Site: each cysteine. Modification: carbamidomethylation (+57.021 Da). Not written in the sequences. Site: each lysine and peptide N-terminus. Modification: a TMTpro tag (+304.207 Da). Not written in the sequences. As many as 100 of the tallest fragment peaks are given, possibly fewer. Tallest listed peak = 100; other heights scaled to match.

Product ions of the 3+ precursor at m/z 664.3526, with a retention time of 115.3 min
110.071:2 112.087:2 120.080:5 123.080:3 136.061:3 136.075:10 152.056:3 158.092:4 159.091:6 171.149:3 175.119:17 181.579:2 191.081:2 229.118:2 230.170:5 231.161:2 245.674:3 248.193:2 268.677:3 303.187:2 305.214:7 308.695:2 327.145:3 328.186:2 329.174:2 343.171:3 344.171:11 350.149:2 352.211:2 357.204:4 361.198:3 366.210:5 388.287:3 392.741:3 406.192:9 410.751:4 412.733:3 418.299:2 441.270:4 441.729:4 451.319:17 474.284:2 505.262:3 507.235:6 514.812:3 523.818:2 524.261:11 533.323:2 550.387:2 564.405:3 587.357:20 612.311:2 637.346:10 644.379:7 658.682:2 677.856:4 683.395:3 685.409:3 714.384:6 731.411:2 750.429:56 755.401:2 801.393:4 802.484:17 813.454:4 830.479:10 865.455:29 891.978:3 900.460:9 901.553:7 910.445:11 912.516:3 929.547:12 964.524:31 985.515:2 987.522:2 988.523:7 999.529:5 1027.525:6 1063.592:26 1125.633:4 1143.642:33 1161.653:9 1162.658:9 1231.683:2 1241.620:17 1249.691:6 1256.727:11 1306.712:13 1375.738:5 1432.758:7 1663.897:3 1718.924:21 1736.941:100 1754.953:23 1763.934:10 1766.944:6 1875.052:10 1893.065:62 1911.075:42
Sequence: RGS[+79.9663]GSVVVDLLYWR
Estimated confidence: probable
Competing matches: none
Modifications: phosphorylation on S3
Elemental formula: C81[13C]7H141N22[15N]2O26P
Theoretical neutral mass: 1990.0362 Da
Matched intensity: 51%
Cleavages seen: 12 of 13
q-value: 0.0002
Organism: Mus musculus
Precursor neutral mass: 1990.036 Da
Stretches of unproven order: G2-S3
Assignments:
| m/z | ion |
|---|---|
| 175.119 | y(1) |
| 361.198 | y(2) |
| 524.261 | y(3) |
| 637.346 | y(4) |
| 750.429 | y(5) |
| 865.455 | y(6) |
| 964.524 | y(7) |
| 1063.592 | y(8) |
| 1162.658 | y(9) |
| 1249.691 | y(10) |
| 1306.712 | y(11) |
| 231.161 | b(1)²⁺ |
| 343.171 | b(3)²⁺ |
| 1027.525 | b(7) |
| 1241.620 | b(9) |
| 677.856 | b(10)²⁺ |
| 158.092 | y(1)-NH3 |
| 344.171 | y(2)-NH3 |
| 507.235 | y(3)-NH3 |
| 1231.683 | y(10)-H2O |
| 1375.738 | y(12)-H3PO4 |
| 1432.758 | y(13)-H3PO4 |
| 587.357 | b(3)-H3PO4 |
| 644.379 | b(4)-H3PO4 |
| 731.411 | b(5)-H3PO4 |
| 366.210 | b(5)-H3PO4²⁺ |
| 406.192 | b(5)-H2O²⁺ |
| 830.479 | b(6)-H3PO4 |
| 910.445 | b(6)-H2O |
| 929.547 | b(7)-H3PO4 |
| 505.262 | b(7)-H2O²⁺ |
| 514.812 | b(8)-H3PO4²⁺ |
| 1143.642 | b(9)-H3PO4 |
| 612.311 | b(9)-H2O²⁺ |
| 1256.727 | b(10)-H3PO4 |
| 685.409 | b(11)-H3PO4²⁺ |
| 900.460 | b(13)-NH3²⁺ |
| 999.529 | a(7) |
| 658.682 | precursor-NH3³⁺ |
| 229.118 | internal DL |
| 328.186 | internal VDL |
| 350.149 | internal YW |
| 441.270 | internal VDLL |
| 112.087 | immonium R-NH3 |
| 136.075 | immonium Y |
| 159.091 | immonium W |
| 305.214 | whole tag |

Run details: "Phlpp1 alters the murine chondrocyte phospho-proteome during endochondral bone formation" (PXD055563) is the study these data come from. Sample source (organism): Mus musculus. Sample details: material: chondrocytes; extract: phosphopeptide enriched (Fe-NTA); fraction: 08. Peptides were generated by digestion with trypsin. Instrument used: Orbitrap Fusion Lumos.